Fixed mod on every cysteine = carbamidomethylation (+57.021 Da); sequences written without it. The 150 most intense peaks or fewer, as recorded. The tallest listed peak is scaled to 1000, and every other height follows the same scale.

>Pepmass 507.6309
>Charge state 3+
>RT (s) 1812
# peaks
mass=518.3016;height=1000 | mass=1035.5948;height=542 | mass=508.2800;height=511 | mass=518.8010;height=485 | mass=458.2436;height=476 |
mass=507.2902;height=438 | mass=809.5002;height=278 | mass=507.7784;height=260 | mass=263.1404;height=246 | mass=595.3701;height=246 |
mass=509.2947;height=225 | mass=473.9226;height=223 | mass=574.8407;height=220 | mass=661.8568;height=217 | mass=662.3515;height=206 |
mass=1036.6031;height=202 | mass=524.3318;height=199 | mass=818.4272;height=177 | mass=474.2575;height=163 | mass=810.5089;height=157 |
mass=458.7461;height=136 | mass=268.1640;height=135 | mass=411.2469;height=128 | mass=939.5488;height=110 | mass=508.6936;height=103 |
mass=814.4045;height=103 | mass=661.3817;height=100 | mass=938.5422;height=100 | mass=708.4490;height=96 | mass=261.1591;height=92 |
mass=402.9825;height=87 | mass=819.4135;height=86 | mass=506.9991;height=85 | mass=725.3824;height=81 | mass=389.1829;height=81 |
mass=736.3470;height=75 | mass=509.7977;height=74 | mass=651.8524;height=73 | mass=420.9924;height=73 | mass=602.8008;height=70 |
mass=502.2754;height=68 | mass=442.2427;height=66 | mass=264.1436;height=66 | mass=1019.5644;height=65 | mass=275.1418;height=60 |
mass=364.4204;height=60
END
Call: SLATLPETLALVHR, 0.99
Mods: none; Chemical formula: C68H117N19O20; Theoretical neutral mass: 1519.8722 Da; Share of listed intensity explained: 46%; Cleavages seen: 8 of 13; Species: Myxococcus xanthus; Precursor neutral mass: 1519.871 Da; Stretches of unproven order: S1-T4, V12-R14
Peak assignments:
y3 +VHR: 411.2469
y4 +L: 524.3318
y5 +A: 595.3701
y6 +L: 708.4490
y7 +T: 809.5002
y8 +E: 938.5422
y9 +P: 1035.5948
y9²⁺: 518.3016
y10²⁺ +L: 574.8407
y9-H2O²⁺: 509.2947
y9-H2O²⁺ M+1: 509.7977
y9²⁺ M+1: 518.8010
y7 M+1: 810.5089
y8 M+1: 939.5488
y9 M+1: 1036.6031

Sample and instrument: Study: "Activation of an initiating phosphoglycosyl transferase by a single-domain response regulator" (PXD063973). Sample source (organism): Myxococcus xanthus DK 1622. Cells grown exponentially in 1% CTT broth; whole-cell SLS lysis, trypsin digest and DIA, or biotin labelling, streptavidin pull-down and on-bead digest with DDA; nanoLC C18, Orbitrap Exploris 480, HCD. The sample: strain: DK1622 background; material: cells. Protease: trypsin. The peptide ions were fragmented by HCD; the mass spectrometer was Orbitrap Exploris 480.